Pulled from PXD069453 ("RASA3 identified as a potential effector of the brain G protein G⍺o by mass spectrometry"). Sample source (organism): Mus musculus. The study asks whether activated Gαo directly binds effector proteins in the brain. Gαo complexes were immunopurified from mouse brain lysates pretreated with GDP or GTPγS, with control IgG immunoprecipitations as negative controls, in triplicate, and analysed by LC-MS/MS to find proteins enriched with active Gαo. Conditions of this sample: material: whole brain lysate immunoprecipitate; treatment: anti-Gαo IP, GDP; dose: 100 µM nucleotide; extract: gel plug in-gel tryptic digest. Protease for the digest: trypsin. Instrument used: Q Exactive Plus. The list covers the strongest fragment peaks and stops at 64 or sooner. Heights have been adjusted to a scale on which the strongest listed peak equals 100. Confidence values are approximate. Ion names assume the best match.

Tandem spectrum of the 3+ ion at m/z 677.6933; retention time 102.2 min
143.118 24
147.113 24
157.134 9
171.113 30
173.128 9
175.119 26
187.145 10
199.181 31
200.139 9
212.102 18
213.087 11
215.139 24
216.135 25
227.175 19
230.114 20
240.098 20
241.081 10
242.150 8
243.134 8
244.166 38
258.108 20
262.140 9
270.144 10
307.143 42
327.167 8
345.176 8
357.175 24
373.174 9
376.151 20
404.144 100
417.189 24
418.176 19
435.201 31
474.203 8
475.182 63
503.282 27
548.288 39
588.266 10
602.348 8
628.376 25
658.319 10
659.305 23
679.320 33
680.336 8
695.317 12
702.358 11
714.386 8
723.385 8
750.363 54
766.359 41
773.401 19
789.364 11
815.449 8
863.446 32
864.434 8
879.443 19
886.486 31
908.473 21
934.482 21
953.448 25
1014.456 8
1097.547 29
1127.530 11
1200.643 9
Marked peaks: y1 = 147.113, b2 = 216.135, y2 = 262.140, b3-H2O = 327.167, b3 = 345.176, y3-NH3 = 373.174, y4 = 503.282, y5 = 602.348, y16++ = 908.473
Best hit: SKEELSQAEKDLAVLQDK
Probability: 90%
PTMs: none
Theoretical neutral mass: 2030.0532 Da
Precursor mass error: +2.4 ppm
Share of listed intensity explained: 10%
Protein match: Disabled homolog 2-interacting protein (Dab2ip, Q3UHC7)
Taxon: Mus musculus
Observed mass: 2030.058 Da